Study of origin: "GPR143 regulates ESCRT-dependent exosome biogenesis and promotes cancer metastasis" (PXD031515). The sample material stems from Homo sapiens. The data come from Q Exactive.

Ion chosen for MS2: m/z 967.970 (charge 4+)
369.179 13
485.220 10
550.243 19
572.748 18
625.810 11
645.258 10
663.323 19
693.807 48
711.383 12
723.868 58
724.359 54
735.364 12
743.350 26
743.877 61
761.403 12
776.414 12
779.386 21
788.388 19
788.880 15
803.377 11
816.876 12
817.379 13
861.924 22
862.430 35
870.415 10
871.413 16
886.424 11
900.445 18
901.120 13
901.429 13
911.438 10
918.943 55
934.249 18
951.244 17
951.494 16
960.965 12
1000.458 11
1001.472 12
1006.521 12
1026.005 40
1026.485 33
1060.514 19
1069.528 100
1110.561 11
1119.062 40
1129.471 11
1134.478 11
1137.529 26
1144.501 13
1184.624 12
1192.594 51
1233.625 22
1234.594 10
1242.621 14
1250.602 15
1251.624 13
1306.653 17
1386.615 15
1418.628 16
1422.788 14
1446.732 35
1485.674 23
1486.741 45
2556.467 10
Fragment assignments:
485.220 → int. PQC[+57.0215]V
572.748 → b(9)^2+
625.810 → y(10)^2+
693.807 → b(11)^2+
711.383 → y(6)
723.868 → y(12)^2+
724.359 → b(6)-18
743.350 → b(12)^2+
779.386 → y(13)-18^2+
788.388 → y(13)^2+
788.880 → y(13)^2+ 13C
816.876 → b(13)^2+
817.379 → b(13)^2+ 13C
861.924 → y(14)^2+
862.430 → y(14)^2+ 13C
870.415 → b(7)
871.413 → y(7)
901.429 → b(15)-17^2+
918.943 → y(15)^2+
960.965 → y(16)-17^2+
1000.458 → y(8)
1001.472 → y(8) 13C
1026.005 → y(17)^2+
1060.514 → y(18)-18^2+
1069.528 → y(18)^2+
1110.561 → y(19)-17^2+
1119.062 → y(19)^2+
1137.529 → y(9)
1144.501 → b(9)
1192.594 → y(20)^2+
1250.602 → y(10)
1251.624 → y(10) 13C
1306.653 → y(22)^2+
1386.615 → b(11)
1446.732 → y(12)
1485.674 → b(12)
Rank 1: EKPQC[+57.0215]VQNC[+57.0215]IEVFVSLTNFEPVLHEC[+57.0215]HVTQAR
How sure: 99%
Formula: C167H262N48O52S3; Bonds covered: 17 of 31; Protein match: Condensin-2 complex subunit D3 (NCAPD3, P42695); Location: 234-265; Organism: Homo sapiens; Neutral mass: 3867.851 Da; Order taken from the database: E1-Q7, N8-C9, L16-T17, P21-V22, H27-R32